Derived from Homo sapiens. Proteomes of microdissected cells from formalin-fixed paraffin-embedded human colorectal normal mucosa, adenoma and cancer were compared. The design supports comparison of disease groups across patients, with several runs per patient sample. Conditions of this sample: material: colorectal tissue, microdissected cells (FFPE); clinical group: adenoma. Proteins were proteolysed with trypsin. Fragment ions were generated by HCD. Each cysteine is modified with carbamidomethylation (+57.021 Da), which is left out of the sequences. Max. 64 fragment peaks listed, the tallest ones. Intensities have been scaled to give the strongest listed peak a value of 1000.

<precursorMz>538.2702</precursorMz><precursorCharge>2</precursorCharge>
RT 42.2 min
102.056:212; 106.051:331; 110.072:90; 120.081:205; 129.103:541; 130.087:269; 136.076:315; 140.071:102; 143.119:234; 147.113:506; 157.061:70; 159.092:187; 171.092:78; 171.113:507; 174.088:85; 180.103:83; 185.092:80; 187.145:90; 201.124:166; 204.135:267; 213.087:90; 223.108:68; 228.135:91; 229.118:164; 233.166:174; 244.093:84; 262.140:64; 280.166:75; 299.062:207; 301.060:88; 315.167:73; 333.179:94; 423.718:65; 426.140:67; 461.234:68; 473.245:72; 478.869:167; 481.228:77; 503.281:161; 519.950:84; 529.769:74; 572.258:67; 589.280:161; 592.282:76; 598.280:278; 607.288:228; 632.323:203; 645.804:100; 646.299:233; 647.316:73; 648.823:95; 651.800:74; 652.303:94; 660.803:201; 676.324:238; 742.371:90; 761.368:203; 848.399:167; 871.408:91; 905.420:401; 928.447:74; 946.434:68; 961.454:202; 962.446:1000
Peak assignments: y9 (962.446); y1-H2O (129.103); b2 (171.113); y1 (147.113); y8 (905.420); y1-NH3 (130.087); a2 (143.119); E immonium (102.056); y6 (761.368); y5 (632.323); y7 (848.399); y4 (503.281); b3 (228.135); b4 (315.167)
Best hit: LGGSQ[+0.9840]EDQIK
Match confidence: 99%
Protein match: Transaldolase (TALDO1, P37837)
Observed mass: 1074.526 Da
Order not shown by the fragments: D7-I9